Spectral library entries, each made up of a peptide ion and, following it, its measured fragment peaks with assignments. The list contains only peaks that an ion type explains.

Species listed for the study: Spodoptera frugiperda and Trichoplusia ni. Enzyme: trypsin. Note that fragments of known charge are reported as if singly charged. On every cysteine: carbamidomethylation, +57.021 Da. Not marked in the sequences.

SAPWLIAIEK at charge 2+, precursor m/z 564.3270
129.1020 4 y1-H2O
130.0860 2 y1-NH3
131.0818 12 a2
147.1130 9 y1
159.0757 5 b2
159.0910 2 imm W
256.1454 19 int(PW-CO)
258.1444 5 y2-H2O
276.1548 7 y2
284.1396 26 int(PW)
298.2120 2 int(LIA)
389.2405 6 y3
397.2234 10 int(PWL)
460.2772 10 y4
510.3081 2 int(PWLI)
573.3632 15 y5
581.3446 10 int(PWLIA)
686.4452 55 y6
694.4317 2 int(PWLIAI)
872.5247 37 y7
969.5775 100 y8
Match confidence: 99%

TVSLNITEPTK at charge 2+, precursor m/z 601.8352
129.1029 4 y1-H2O
130.0857 2 y1-NH3
147.1131 3 y1
173.1288 98 a2
199.1093 2 int(PT)
201.1238 35 b2
270.1453 11 b3-H2O
315.1671 3 int(SLN)
345.2144 36 y3
474.2567 3 y4
575.3071 15 y5
802.4314 31 y7
915.5124 13 y8
1002.5486 100 y9
Match confidence: 99%

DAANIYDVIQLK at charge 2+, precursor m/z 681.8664
136.0757 9 imm Y
159.0768 20 a2
187.0714 52 b2
258.1086 12 b3
371.2292 12 y3-NH3
372.1512 14 b4
600.4095 15 y5
715.4444 15 y6
878.4948 100 y7
991.5766 10 y8
Match confidence: 99%